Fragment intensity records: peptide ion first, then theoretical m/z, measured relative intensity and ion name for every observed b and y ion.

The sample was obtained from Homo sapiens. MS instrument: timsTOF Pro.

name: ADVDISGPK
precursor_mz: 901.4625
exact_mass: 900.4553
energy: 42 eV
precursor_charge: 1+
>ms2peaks
    388.219|1.000 y4
    601.283|1.000 b6
    301.187|0.800 y3
    715.398|0.647 y7
    658.304|0.571 b7
    501.303|0.419 y5
    401.167|0.095 b4
$$$$

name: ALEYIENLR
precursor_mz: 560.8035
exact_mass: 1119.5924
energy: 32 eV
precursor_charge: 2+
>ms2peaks
    807.436|1.000 y6
    477.234|0.976 b4
    531.289|0.747 y4
    314.171|0.537 b3
    402.246|0.537 y3
    946.488|0.454 b8
    644.373|0.444 y5
    936.479|0.293 y7
    1049.563|0.273 y8
$$$$

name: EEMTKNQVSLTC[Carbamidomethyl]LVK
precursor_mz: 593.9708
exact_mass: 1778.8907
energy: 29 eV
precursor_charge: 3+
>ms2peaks
    620.344|1.000 y5
    733.428|0.662 y6
    519.296|0.609 y4
    761.410|0.530 y13^2+
    645.366|0.523 y11^2+
    820.460|0.510 y7
    359.265|0.497 y3
    1161.630|0.477 y10
    695.890|0.470 y12^2+
    861.377|0.470 b7
    919.528|0.331 y8
$$$$